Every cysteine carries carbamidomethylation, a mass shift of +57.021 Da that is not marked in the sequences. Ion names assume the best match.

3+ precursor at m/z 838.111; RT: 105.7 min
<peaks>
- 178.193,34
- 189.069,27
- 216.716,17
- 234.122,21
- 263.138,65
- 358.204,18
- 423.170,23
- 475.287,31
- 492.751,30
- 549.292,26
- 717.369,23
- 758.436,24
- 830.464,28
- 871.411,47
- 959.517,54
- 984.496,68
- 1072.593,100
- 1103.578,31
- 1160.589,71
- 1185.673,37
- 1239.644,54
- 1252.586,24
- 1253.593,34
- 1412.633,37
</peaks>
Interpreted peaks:
1160.589  y12
984.496  b8
1239.644  b11
871.411  b7
492.751  b8 2+
549.292  b9 2+
758.436  y7
Candidate: MRYVASYLLAALGGNSSPSAKDIK - 90%
Modified residues: none | Chemical formula: C111H182N30O34S | Matched intensity: 35% | Bonds covered: 6 of 23 | Protein's organism: Homo sapiens | Measured neutral mass: 2511.311 Da | Order not shown by the fragments: M1-Y7, G13-S17, P18-K24
Probably co-isolated: MGAGSSIIENLQSQLK, 2+, precursor 838.44. Ions: b2 189.069, y4 475.287, y8 959.517, y9 1072.593, y10 1185.673

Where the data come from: The sample comes from Homo sapiens. Conditions of this sample: material: retinal pigment epithelium, organelle-enriched fraction; clinical group: no AMD (Minnesota Grading System stage 1). enzyme=trypsin. Source instrument: Orbitrap Fusion Lumos.